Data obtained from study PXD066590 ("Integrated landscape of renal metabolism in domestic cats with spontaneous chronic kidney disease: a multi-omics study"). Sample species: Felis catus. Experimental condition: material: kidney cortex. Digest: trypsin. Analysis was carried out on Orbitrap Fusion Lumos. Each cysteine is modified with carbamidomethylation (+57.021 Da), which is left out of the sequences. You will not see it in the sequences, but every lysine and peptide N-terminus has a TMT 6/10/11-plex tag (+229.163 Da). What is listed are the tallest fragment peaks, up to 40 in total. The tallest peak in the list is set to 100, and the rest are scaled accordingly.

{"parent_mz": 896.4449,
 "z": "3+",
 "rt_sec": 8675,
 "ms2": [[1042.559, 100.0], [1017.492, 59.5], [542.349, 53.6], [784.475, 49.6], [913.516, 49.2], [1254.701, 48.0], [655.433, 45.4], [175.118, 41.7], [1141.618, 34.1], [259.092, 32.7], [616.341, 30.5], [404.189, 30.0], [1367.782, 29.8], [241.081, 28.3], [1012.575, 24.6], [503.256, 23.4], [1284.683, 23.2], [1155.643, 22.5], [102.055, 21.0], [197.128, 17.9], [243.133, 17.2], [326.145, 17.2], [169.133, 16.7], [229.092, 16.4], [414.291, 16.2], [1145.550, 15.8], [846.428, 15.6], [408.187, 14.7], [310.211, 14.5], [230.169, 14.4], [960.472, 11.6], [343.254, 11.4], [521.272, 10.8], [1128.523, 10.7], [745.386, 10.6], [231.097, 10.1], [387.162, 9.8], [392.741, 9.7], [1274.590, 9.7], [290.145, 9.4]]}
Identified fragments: {"175.12": "y1", "290.15": "y2", "404.19": "y3", "503.26": "y4", "616.34": "y5", "745.39": "y6", "846.43": "y7", "960.47": "y8", "1017.49": "y9", "1145.55": "y10", "1274.59": "y11", "343.25": "b1", "414.29": "b2", "542.35": "b3", "655.43": "b4", "784.48": "b5", "913.52": "b6", "1042.56": "b7", "1155.64": "b8", "1284.68": "b9", "387.16": "y3-NH3", "1128.52": "y10-NH3", "231.10": "internal TE", "241.08": "internal EE-H2O", "243.13": "internal LE", "259.09": "internal EE", "102.06": "imm E", "230.17": "intact tag"}
Possible sequences:
- IAQLEEELEEEQGNTELVNDR, probability 99%
Modified residues: only the fixed ones | Formula: C109[13C]4H184N29[15N]O45 | Calculated mass: 2686.3136 Da | Precursor mass error: -0.3 ppm | Explained intensity: 75% | Bond coverage: 20 of 20 | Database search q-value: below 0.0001 | Taxon: Felis catus